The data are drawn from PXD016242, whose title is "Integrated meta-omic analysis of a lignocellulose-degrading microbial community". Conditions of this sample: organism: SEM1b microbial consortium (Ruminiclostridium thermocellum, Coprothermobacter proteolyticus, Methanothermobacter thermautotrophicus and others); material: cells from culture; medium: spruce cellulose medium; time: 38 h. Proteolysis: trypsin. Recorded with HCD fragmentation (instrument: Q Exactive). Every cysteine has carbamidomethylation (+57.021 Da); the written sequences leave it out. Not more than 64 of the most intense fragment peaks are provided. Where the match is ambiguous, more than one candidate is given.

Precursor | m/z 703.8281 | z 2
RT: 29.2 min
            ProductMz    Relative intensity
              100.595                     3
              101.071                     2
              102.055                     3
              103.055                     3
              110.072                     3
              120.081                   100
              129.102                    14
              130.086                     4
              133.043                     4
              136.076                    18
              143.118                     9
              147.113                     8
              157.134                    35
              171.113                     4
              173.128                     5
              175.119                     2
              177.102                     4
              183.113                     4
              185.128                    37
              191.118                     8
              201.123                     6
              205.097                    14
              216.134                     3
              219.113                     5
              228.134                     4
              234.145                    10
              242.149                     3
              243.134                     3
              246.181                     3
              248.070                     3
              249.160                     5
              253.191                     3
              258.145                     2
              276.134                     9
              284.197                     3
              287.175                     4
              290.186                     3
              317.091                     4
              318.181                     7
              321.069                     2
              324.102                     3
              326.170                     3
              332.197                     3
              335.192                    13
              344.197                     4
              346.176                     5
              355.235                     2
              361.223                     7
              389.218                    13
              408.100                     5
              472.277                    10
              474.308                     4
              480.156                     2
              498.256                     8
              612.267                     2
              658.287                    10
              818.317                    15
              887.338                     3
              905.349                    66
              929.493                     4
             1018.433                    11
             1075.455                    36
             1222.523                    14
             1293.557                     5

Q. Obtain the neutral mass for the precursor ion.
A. 1405.642 Da; that is (m/z − 1.00728) times 2.

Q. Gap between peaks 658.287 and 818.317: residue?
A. The difference is 160.030, which corresponds to cysteine (C) with carbamidomethylation, residue mass 160.031.

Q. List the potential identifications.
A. LAFGISCCYTSK 99%

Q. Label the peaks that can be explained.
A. Imm-F 120.081, y1-H2O 129.102, y1-NH3 130.086, Imm-C(cam) 133.043, Imm-Y 136.076, int. GI-CO 143.118, y1 147.113, a2 157.134, int. GI 171.113, int. IS-CO 173.128, int. FG-CO 177.102, int. IS-H2O 183.113, b2 185.128, int. AF-CO 191.118, int. IS 201.123, int. FG 205.097, y2-H2O 216.134, int. AF 219.113, y2 234.145, int. SC 248.070, int. GIS 258.145, int. AFG 276.134, int. FGI 318.181, int. CC 321.069, int. CY 324.102, b3 332.197, y3 335.192, a4 361.223, b4 389.218, int. SCC 408.100, y4 498.256, y5 658.287, y6 818.317, y7-H2O 887.338, y7 905.349, y8 1018.433, y9 1075.455, y10 1222.523, y11 1293.557